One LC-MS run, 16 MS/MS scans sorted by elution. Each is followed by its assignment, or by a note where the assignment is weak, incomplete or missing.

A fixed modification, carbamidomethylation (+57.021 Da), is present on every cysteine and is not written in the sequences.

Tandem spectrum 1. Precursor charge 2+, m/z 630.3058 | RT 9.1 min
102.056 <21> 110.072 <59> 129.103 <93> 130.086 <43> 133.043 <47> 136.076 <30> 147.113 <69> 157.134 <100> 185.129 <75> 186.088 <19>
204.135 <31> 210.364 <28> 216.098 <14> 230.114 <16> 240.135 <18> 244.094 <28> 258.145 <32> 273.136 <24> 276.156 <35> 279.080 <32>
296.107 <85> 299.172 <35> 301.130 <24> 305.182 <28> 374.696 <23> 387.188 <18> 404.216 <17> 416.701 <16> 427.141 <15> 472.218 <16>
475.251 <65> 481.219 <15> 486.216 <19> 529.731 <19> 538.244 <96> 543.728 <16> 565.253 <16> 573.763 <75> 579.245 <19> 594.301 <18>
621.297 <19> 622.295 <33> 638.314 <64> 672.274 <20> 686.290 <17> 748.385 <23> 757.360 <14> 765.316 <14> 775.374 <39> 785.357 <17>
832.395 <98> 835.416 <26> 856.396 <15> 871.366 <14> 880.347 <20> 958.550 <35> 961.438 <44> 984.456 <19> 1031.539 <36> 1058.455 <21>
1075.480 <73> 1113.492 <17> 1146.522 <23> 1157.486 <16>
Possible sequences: unassigned

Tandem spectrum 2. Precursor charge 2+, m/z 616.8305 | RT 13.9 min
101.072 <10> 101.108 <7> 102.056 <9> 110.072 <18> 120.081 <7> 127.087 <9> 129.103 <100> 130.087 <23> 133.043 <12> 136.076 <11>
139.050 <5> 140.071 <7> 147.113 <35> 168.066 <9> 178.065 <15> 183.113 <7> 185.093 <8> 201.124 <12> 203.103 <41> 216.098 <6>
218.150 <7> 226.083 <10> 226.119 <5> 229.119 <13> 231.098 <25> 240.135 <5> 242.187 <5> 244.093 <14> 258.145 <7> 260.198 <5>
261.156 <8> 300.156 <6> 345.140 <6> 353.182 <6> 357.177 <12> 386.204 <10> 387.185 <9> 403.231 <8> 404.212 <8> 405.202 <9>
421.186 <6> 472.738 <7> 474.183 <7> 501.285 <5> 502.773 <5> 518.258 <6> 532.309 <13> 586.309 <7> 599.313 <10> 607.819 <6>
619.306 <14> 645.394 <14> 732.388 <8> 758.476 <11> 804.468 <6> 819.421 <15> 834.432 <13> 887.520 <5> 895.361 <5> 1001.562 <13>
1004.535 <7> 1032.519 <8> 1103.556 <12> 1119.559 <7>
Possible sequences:
* TENELLKQEK as its M+1 isotope (almost certain, 99%)
Modifications: none
Formula: C52H90N14O20
Monoisotopic mass: 1230.6456 Da
Residues the ladder does not order: T1-E2, Q8-E9
Labelled peaks: 147.113 y1, 404.212 y3, 532.309 y4, 645.394 y5, 758.476 y6, 887.520 y7, 1001.562 y8, 501.285 y8²⁺, 231.098 b2, 345.140 b3, 474.183 b4, 129.103 y1-H2O, 130.087 y1-NH3, 258.145 y2-H2O, 386.204 y3-H2O, 387.185 y3-NH3, 203.103 a2, 607.819 precursor-NH3²⁺, 357.177 NEL internal, 101.072 Q immonium, 101.108 K immonium, 102.056 E immonium

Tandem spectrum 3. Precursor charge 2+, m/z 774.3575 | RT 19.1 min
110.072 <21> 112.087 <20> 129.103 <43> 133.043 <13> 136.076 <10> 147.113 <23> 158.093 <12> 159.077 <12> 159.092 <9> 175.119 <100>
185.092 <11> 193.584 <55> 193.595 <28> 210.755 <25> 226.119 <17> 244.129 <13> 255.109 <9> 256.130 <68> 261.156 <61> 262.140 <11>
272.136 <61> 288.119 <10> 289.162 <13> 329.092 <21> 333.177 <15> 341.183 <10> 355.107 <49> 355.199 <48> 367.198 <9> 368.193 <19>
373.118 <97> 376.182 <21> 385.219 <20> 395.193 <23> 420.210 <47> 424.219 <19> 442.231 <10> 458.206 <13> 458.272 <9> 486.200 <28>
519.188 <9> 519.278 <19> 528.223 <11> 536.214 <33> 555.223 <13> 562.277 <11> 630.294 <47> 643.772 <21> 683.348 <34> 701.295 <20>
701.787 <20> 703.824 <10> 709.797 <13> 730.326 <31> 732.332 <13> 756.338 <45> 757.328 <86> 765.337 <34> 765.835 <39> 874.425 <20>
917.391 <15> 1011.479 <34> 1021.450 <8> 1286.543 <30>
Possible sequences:
* TGEWRPFHCDNK as its M+1 isotope (highly likely, 90%)
Modifications: only the fixed ones
Formula: C67H95N21O20S
Monoisotopic mass: 1545.6783 Da
Residues the ladder does not order: T1-G2, W4-R5, P6-F7
Labelled peaks: 147.113 y1, 261.156 y2, 376.182 y3, 536.214 y4, 917.391 y7, 159.077 b2, 288.119 b3, 630.294 b5, 874.425 b7, 1011.479 b8, 1286.543 b10, 643.772 b10²⁺, 129.103 y1-H2O, 244.129 y2-NH3, 519.188 y4-NH3, 765.337 precursor-NH3²⁺, 110.072 H immonium, 112.087 R-NH3 immonium, 133.043 C(cam) immonium, 159.092 W immonium, 765.835 precursor-NH3²⁺ M+1

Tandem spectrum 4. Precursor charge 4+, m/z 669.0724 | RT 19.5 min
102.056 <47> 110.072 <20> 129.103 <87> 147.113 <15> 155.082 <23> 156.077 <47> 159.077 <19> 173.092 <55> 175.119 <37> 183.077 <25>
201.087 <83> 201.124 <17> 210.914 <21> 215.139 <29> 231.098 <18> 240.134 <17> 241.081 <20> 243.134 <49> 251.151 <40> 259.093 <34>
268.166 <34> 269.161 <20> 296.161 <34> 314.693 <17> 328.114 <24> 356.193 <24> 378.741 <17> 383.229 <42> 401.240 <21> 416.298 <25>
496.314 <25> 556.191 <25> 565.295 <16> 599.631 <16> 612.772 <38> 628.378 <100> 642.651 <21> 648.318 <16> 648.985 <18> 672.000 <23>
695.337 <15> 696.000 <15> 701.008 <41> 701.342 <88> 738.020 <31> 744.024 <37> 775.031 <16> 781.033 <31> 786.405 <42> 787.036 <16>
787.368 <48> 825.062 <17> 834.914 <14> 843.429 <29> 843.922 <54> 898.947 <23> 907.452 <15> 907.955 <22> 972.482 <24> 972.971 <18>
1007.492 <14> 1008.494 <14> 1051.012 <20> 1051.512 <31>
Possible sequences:
* EAIEESAEQNGQKEDEEKPDLKR as its M+1 isotope (highly likely, 90%)
* EAIEESAEQN[Deamidated]GQKEDEEKPDLKR (less likely, 10%)
The extra dalton could be deamidation or an isotope peak.
Modifications: none
Formula: C109H178N32O46
Monoisotopic mass: 2671.2573 Da
Residues the ladder does not order: E1-A2, G11-E14, D15-E17, P19-D20, L21-K22
Labelled peaks (top candidate): 175.119 y1, 416.298 y3, 628.378 y5, 314.693 y5²⁺, 378.741 y6²⁺, 565.295 y9²⁺, 786.405 y13²⁺, 843.429 y14²⁺, 907.452 y15²⁺, 648.318 y16³⁺, 1007.492 y17²⁺, 672.000 y17³⁺, 1051.012 y18²⁺, 701.008 y18³⁺, 744.024 y19³⁺, 787.036 y20³⁺, 201.087 b2, 834.914 y14-NH3²⁺, 898.947 y15-NH3²⁺, 183.077 b2-H2O, 296.161 b3-H2O, 102.056 a1, 173.092 a2, 701.342 y18³⁺ M+1, 787.368 y20³⁺ M+1, 907.955 y15²⁺ M+1, 1051.512 y18²⁺ M+1

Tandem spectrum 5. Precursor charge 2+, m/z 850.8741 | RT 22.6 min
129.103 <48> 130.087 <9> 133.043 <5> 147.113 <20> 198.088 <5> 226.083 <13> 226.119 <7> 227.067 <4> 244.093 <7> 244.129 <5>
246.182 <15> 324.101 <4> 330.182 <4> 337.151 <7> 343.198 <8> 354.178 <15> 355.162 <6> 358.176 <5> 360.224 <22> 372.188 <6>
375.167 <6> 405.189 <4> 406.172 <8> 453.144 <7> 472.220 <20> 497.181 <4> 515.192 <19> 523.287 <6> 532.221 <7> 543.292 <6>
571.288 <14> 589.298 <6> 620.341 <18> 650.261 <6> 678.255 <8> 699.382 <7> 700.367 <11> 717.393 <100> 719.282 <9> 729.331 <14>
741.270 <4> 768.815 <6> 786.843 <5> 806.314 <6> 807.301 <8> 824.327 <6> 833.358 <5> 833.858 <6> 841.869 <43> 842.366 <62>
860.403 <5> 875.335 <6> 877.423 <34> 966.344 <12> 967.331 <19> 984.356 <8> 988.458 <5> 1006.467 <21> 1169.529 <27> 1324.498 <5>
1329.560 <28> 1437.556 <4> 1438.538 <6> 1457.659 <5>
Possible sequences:
* QDKCYECPPYNVK (more likely than not, 75%)
Labelled peaks: 147.113 y1, 246.182 y2, 360.224 y3, 523.287 y4, 620.341 y5, 717.393 y6, 877.423 y7, 1006.467 y8, 1169.529 y9, 1329.560 y10, 1457.659 y11, 729.331 y11²⁺, 786.843 y12²⁺, 244.093 b2, 372.188 b3, 532.221 b4, 824.327 b6, 984.356 b7, 129.103 y1-H2O, 130.087 y1-NH3, 343.198 y3-NH3, 700.367 y6-NH3, 860.403 y7-NH3, 988.458 y8-H2O, 226.083 b2-H2O, 227.067 b2-NH3, 354.178 b3-H2O, 355.162 b3-NH3, 515.192 b4-NH3, 678.255 b5-NH3, 806.314 b6-H2O, 807.301 b6-NH3, 966.344 b7-H2O, 967.331 b7-NH3, 1324.498 b10-NH3, 1437.556 b11-H2O, 1438.538 b11-NH3, 719.282 b11-H2O²⁺, 768.815 b12-H2O²⁺, 841.869 precursor-H2O²⁺, 842.366 precursor-NH3²⁺, 244.129 DK internal, 324.101 CY internal, 358.176 PPY internal, 375.167 PYN internal, 453.144 CYE internal, 472.220 PPYN internal, 571.288 PPYNV internal, 133.043 C(cam) immonium

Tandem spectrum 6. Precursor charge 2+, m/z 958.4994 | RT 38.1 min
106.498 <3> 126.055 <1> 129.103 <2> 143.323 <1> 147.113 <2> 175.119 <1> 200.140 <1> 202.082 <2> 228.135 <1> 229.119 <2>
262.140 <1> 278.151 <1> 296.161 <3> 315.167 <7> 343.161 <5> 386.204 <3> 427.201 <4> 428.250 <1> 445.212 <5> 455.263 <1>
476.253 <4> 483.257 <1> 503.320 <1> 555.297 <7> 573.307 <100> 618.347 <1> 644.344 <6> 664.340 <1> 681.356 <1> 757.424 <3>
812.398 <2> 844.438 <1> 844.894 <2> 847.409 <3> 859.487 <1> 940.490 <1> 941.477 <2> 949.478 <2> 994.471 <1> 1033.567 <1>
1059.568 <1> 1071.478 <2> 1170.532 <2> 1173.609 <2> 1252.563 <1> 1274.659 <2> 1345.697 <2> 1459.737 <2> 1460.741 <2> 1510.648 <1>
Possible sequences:
* IDNLNATNAELQDKLDK as its M+1 isotope (almost certain, 98%)
Modifications: none
Formula: C80H135N23O31
Monoisotopic mass: 1913.9694 Da
Residues the ladder does not order: I1-D2, A9-E10, L11-Q12, K14-L15
Labelled peaks: 147.113 y1, 262.140 y2, 503.320 y4, 618.347 y5, 859.487 y7, 1059.568 y9, 1173.609 y10, 1274.659 y11, 1345.697 y12, 1459.737 y13, 229.119 b2, 343.161 b3, 129.103 y1-H2O, 315.167 a3, 949.478 precursor-NH3²⁺, 1460.741 y13 M+1

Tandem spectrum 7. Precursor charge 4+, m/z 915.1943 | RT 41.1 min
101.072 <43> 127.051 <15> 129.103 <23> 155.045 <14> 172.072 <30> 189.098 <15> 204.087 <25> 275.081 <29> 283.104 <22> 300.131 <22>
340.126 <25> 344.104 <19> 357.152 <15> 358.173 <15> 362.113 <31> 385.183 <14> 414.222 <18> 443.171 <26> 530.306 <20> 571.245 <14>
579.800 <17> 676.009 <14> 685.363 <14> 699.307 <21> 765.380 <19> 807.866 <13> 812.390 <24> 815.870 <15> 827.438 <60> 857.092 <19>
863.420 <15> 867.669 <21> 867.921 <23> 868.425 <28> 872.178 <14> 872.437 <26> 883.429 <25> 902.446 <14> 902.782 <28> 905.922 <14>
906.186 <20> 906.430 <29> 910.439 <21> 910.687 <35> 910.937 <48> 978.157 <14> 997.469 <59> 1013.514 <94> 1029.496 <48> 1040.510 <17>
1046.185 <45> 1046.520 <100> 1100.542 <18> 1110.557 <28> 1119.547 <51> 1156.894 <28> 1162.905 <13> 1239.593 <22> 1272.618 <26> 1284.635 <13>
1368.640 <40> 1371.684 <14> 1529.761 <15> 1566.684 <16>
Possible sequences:
* GNQGYGFNLHGDKNQPGQTISAVDKDSPAEQGGLR as its M+2 isotope (highly likely, 90%)
Modifications: none
Formula: C154H239N49O55
Monoisotopic mass: 3654.7411 Da
Residues the ladder does not order: G1-N2, G6-F7, N8-L9, G11-Q15, P16-I20, S21-A22, D24-K25, D26-S27, P28-E30, Q31-R35
Labelled peaks: 530.306 y5, 827.438 y8, 414.222 y8²⁺, 1029.496 y10, 1272.618 y12, 1371.684 y13, 1529.761 y15, 765.380 y15²⁺, 1013.514 y20²⁺, 676.009 y20³⁺, 1284.635 y25²⁺, 902.446 y26³⁺, 978.157 y28³⁺, 1046.185 y30³⁺, 1100.542 y31³⁺, 1119.547 y32³⁺, 172.072 b2, 300.131 b3, 357.152 b4, 815.870 b15²⁺, 155.045 b2-NH3, 283.104 b3-NH3, 340.126 b4-NH3, 910.439 precursor-NH3⁴⁺, 358.173 DKN internal, 101.072 Q immonium, 902.782 y26³⁺ M+1, 910.687 precursor-NH3⁴⁺ M+1, 910.937 precursor-NH3⁴⁺ M+2, 1046.520 y30³⁺ M+1

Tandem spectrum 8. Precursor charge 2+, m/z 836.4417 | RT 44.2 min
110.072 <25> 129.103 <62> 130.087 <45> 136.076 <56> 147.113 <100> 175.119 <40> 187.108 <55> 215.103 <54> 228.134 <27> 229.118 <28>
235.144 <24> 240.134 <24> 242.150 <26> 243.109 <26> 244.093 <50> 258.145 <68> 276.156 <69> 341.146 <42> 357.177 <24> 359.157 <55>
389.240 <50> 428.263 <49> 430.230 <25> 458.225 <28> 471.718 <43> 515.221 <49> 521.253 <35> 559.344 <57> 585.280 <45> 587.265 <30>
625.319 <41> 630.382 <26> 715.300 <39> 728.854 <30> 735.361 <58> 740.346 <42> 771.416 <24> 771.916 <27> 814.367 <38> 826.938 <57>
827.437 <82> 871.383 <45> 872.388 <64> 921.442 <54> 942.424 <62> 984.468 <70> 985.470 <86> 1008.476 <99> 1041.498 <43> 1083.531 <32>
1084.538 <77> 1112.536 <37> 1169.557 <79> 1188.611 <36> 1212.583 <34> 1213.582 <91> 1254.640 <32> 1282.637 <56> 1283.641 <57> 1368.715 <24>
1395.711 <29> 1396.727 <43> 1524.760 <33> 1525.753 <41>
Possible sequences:
* ERNDAEVQVAGLLEK as its M+1 isotope (almost certain, 99%)
Modifications: none
Formula: C70H119N21O26
Monoisotopic mass: 1669.8635 Da
Residues the ladder does not order: R2-D4, A5-E6
Labelled peaks: 147.113 y1, 276.156 y2, 389.240 y3, 559.344 y5, 630.382 y6, 771.416 y14²⁺, 515.221 b4, 715.300 b6, 814.367 b7, 942.424 b8, 471.718 b8²⁺, 1041.498 b9, 521.253 b9²⁺, 1112.536 b10, 1169.557 b11, 585.280 b11²⁺, 1282.637 b12, 1395.711 b13, 1524.760 b14, 129.103 y1-H2O, 130.087 y1-NH3, 258.145 y2-H2O, 1368.715 y13-NH3, 1084.538 a10, 1254.640 a12, 826.938 precursor-H2O²⁺, 228.134 VQ internal, 229.118 EV internal, 242.150 AGL internal, 357.177 EVQ internal, 771.916 y14²⁺ M+1, 827.437 precursor-H2O²⁺ M+1, 1283.641 b12 M+1, 1525.753 b14 M+1

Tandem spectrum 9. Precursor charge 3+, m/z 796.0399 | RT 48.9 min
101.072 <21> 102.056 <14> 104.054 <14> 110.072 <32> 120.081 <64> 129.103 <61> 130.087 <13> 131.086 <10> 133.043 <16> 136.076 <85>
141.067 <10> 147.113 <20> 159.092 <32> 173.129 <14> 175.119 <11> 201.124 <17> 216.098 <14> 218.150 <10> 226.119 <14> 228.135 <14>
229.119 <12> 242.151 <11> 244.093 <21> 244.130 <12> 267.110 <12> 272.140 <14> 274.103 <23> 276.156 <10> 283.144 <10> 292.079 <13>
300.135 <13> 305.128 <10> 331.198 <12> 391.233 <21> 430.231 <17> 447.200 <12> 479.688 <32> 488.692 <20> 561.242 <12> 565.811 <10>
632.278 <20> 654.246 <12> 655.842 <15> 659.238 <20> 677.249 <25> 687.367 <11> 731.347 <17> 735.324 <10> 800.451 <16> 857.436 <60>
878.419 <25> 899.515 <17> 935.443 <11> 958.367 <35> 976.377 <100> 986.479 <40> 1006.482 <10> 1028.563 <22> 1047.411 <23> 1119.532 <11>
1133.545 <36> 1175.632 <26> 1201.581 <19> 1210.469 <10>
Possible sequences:
* GEYKGEASLAGDQ[Deamidated]SLFVANHQY as its M+1 isotope (highly likely, 85%)
* GEYKGEASLAGDQSLFVANHQY as its M+2 isotope (less likely, 5%)
The extra dalton could be deamidation or an isotope peak.
Modifications: deamidation on Q13
Formula: C105H153N27O37
Monoisotopic mass: 2384.0921 Da
Residues the ladder does not order: G1-A7, S8-L9, G11-L15, H20-Y22
Labelled peaks (top candidate): 447.200 y3, 561.242 y4, 632.278 y5, 731.347 y6, 878.419 y7, 735.324 b7, 935.443 b9, 1006.482 b10, 242.151 LAG internal, 244.093 AGD internal, 101.072 Q immonium, 102.056 E immonium, 110.072 H immonium, 120.081 F immonium, 136.076 Y immonium

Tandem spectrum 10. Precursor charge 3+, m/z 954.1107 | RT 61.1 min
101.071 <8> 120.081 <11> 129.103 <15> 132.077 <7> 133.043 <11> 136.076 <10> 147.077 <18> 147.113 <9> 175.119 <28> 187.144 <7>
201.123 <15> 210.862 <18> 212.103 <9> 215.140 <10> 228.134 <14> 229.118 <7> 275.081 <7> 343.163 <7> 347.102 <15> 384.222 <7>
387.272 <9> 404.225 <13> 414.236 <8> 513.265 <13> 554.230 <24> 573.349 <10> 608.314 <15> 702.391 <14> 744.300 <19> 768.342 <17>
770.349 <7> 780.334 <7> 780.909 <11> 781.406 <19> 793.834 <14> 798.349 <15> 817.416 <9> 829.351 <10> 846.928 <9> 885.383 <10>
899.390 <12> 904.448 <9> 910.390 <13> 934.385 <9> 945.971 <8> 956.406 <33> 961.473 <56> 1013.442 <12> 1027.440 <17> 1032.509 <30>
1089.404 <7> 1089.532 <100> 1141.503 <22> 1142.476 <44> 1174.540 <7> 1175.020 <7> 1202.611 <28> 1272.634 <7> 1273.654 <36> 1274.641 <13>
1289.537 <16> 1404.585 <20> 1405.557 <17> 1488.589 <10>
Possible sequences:
* HSTNNPFSQGACEGVALGAGSN[Deamidated]EWIVR as its M+1 isotope (highly likely, 90%)
Modifications: deamidation on N22
Formula: C121H183N37O42S
Monoisotopic mass: 2858.3042 Da
Residues the ladder does not order: H1-N5, P6-F7, G10-A11, C12-G14, I25-V26
Labelled peaks: 175.119 y1, 387.272 y3, 573.349 y4, 702.391 y5, 817.416 y6, 904.448 y7, 961.473 y8, 1032.509 y9, 1089.532 y10, 1202.611 y11, 1273.654 y12, 554.230 b5, 798.349 b7, 885.383 b8, 1013.442 b9, 1141.503 b11, 744.300 b14²⁺, 793.834 b15²⁺, 829.351 b16²⁺, 780.334 b7-H2O, 212.103 NP internal, 228.134 GVA internal, 347.102 CEG internal, 101.071 Q immonium, 120.081 F immonium, 133.043 C(cam) immonium

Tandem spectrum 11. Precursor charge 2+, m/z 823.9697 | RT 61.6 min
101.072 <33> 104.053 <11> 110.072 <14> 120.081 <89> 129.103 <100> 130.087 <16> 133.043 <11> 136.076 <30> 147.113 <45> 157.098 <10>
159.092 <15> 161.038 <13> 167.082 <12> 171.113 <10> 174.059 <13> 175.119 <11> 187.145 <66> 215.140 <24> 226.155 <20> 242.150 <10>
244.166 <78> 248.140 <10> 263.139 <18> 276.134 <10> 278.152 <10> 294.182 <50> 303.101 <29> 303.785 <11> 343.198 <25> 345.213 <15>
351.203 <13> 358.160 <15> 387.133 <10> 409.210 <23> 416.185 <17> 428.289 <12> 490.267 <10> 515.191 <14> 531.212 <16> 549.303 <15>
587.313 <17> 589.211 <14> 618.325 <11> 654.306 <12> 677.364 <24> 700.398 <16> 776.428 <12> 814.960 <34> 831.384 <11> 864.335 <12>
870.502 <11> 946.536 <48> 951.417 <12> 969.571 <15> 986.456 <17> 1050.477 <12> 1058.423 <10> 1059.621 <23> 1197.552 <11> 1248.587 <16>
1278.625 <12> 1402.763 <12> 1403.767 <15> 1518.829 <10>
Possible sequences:
* KSNSGLLGLVGQFTPK as its M+1 isotope (highly likely, 90%)
Modifications: none
Formula: C74H124N20O22
Monoisotopic mass: 1644.9199 Da
Residues the ladder does not order: K1-L6, G8-L9, G11-F13
Labelled peaks: 147.113 y1, 244.166 y2, 345.213 y3, 677.364 y6, 776.428 y7, 946.536 y9, 1059.621 y10, 587.313 b6, 700.398 b7, 870.502 b9, 969.571 b10, 1402.763 b14, 129.103 y1-H2O, 130.087 y1-NH3, 226.155 y2-H2O, 814.960 precursor-NH3²⁺, 101.072 Q immonium, 120.081 F immonium, 1403.767 b14 M+1

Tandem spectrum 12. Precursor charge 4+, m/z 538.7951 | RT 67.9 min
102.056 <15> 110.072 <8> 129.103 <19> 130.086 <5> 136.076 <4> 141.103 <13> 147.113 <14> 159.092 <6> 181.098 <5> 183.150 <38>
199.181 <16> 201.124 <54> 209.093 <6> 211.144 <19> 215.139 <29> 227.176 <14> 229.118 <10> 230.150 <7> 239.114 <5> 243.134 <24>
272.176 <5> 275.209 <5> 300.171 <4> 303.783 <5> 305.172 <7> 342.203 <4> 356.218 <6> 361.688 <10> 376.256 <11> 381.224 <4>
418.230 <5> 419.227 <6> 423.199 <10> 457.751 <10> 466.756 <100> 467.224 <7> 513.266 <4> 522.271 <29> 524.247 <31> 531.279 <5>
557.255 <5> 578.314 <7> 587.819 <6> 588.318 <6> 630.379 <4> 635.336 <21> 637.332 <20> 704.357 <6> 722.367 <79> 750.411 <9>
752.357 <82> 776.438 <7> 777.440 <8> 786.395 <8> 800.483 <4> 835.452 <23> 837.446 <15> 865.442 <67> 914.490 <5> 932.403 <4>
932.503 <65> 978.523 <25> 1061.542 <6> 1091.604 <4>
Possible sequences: not identified

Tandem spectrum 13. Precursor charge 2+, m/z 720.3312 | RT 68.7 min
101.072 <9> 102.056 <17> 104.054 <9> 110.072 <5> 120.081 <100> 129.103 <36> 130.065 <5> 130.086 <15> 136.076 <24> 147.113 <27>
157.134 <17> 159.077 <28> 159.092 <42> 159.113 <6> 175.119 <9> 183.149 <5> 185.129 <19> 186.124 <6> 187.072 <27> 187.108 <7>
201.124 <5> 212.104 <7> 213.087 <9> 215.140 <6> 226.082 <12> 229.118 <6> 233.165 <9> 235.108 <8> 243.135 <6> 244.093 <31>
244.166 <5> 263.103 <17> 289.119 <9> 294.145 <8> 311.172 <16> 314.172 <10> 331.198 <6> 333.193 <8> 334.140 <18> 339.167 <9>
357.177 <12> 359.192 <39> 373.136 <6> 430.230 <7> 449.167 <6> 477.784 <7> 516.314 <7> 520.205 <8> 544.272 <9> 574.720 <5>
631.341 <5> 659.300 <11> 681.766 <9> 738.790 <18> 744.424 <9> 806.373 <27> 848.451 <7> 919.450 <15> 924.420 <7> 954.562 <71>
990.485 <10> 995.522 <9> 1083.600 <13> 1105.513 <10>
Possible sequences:
* DAFDALFDNAPDK as its M+1 isotope (almost certain, 99%)
Modifications: none
Formula: C64H91N15O23
Monoisotopic mass: 1437.6412 Da
Residues the ladder does not order: D1-A2, P11-D12
Labelled peaks: 147.113 y1, 359.192 y3, 430.230 y4, 544.272 y5, 659.300 y6, 806.373 y7, 919.450 y8, 990.485 y9, 1105.513 y10, 187.072 b2, 334.140 b3, 449.167 b4, 520.205 b5, 129.103 y1-H2O, 130.086 y1-NH3, 159.077 a2, 120.081 F immonium

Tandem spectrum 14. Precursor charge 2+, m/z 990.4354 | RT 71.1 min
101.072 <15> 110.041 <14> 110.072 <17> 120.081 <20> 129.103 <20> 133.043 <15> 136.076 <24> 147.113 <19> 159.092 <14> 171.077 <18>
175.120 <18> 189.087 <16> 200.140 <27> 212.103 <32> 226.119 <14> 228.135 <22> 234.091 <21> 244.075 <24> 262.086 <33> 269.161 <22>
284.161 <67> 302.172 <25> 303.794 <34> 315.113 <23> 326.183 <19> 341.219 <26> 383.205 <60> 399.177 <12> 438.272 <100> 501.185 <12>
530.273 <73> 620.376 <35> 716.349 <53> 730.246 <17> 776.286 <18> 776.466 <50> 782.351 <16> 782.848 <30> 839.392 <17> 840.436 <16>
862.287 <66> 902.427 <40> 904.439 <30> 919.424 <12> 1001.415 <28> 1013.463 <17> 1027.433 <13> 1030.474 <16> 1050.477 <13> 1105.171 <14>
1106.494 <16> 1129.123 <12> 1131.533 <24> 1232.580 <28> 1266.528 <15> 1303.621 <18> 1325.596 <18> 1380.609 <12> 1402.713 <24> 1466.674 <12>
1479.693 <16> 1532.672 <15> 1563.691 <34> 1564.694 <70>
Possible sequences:
* CTANDNATTQWWFGGHL as its M+1 isotope (almost certain, 99%)
Modifications: only the fixed ones
Formula: C87H119N25O27S
Monoisotopic mass: 1977.8428 Da
Residues the ladder does not order: C1-T2, A3-N4, D5-N6, H16-L17
Labelled peaks: 269.161 y2, 326.183 y3, 383.205 y4, 530.273 y5, 716.349 y6, 902.427 y7, 1030.474 y8, 1131.533 y9, 1232.580 y10, 1303.621 y11, 1532.672 y13, 262.086 b2, 1013.463 y8-NH3, 244.075 b2-H2O, 315.113 b3-H2O, 730.246 b7-NH3, 133.043 a1, 234.091 a2, 399.177 FGGH internal, 101.072 Q immonium, 110.072 H immonium, 120.081 F immonium, 159.092 W immonium

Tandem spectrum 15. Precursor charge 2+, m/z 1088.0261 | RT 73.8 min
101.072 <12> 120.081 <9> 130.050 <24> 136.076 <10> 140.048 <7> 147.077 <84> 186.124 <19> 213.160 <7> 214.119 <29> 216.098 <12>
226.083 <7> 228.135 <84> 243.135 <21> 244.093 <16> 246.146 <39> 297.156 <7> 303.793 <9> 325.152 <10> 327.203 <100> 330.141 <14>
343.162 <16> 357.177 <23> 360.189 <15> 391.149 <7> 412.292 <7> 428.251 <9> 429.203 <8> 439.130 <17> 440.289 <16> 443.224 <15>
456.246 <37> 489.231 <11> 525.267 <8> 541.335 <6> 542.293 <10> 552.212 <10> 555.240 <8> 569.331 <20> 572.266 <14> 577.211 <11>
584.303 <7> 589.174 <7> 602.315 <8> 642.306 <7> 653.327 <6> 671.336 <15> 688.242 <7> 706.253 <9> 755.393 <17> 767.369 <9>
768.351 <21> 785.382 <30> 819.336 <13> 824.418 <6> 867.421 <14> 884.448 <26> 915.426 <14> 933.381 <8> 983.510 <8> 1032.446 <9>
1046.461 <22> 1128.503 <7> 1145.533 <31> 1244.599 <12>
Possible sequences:
* INVLEGECMVVNSQIENVQ (almost certain, 99%)
Modifications: only the fixed ones
Formula: C90H151N25O33S2
Monoisotopic mass: 2174.0348 Da
Precursor error: +1.3 ppm
Residues the ladder does not order: I1-N2, G6-E7, N12-Q14
Labelled peaks: 147.077 y1, 246.146 y2, 360.189 y3, 489.231 y4, 602.315 y5, 228.135 b2, 327.203 b3, 440.289 b4, 569.331 b5, 755.393 b7, 915.426 b8, 1046.461 b9, 1145.533 b10, 1244.599 b11, 130.050 y1-NH3, 343.162 y3-NH3, 584.303 y5-H2O, 1128.503 b10-NH3, 412.292 a4, 541.335 a5, 186.124 NV-CO internal, 213.160 VL internal, 214.119 NV internal, 216.098 SQ internal, 226.083 EN-H2O internal, 243.135 LE internal, 244.093 EN internal, 330.141 NSQ internal, 357.177 IEN internal, 391.149 CMV internal, 443.224 NSQI internal, 456.246 NVLE internal, 101.072 Q immonium

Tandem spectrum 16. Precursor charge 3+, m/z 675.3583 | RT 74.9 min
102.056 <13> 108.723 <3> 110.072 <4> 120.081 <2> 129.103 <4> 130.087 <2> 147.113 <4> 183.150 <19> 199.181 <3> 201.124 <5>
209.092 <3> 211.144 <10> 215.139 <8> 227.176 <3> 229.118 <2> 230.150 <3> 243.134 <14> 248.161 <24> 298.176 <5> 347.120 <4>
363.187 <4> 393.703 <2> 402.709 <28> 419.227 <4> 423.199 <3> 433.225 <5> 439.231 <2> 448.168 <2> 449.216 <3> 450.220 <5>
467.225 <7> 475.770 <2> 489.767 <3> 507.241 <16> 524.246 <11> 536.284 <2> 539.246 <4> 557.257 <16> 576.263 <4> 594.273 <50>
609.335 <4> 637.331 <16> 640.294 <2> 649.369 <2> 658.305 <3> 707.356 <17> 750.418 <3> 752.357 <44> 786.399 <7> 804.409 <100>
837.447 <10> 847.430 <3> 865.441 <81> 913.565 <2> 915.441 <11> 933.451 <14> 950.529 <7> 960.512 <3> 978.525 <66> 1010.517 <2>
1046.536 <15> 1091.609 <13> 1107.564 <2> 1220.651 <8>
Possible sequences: not identified

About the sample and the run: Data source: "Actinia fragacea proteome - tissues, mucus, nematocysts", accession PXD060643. This sample is of Actinia fragacea origin. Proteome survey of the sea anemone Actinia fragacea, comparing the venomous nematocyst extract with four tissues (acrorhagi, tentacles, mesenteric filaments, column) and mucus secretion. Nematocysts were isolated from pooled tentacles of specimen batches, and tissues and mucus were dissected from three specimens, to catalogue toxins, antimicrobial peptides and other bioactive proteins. The sample was digested using trypsin. Instrument = Q Exactive HF; fragmentation = HCD.